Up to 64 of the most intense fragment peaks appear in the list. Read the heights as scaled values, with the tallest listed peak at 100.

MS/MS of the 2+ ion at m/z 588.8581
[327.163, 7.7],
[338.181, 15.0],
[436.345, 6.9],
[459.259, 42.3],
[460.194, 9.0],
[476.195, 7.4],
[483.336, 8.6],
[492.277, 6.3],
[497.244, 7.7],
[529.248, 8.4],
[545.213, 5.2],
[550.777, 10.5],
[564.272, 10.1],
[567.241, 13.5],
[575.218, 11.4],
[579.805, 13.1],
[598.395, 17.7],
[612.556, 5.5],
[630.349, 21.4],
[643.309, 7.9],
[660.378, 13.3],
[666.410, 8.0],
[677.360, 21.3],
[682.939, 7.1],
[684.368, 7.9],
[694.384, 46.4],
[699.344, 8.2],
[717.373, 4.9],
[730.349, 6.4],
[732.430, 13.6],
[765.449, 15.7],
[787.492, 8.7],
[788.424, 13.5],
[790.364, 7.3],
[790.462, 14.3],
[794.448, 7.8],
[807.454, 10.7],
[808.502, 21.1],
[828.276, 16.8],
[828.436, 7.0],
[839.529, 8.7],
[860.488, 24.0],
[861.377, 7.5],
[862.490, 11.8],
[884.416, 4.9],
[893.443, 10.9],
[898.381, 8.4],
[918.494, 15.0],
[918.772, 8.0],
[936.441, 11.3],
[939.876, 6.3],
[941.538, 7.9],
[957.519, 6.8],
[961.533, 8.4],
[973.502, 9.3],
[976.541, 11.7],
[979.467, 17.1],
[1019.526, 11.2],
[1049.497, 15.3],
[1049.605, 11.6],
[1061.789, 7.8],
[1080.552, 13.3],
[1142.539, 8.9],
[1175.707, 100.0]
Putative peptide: KLQLIKDYR
Estimated confidence: likely
Precursor neutral mass: 1175.702 Da
Peak assignments:
y_2: 338.181
y_7-H2O++: 459.259
b_4: 483.336
y_4-NH3: 564.272
y_5-NH3: 677.360
y_5: 694.384
b_7: 839.529
y_7-NH3: 918.494

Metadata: Sampled organism(s): Homo sapiens. Conditions of this sample: material: esophageal biopsy. Protease: trypsin. MS/MS acquired on timsTOF Pro 2.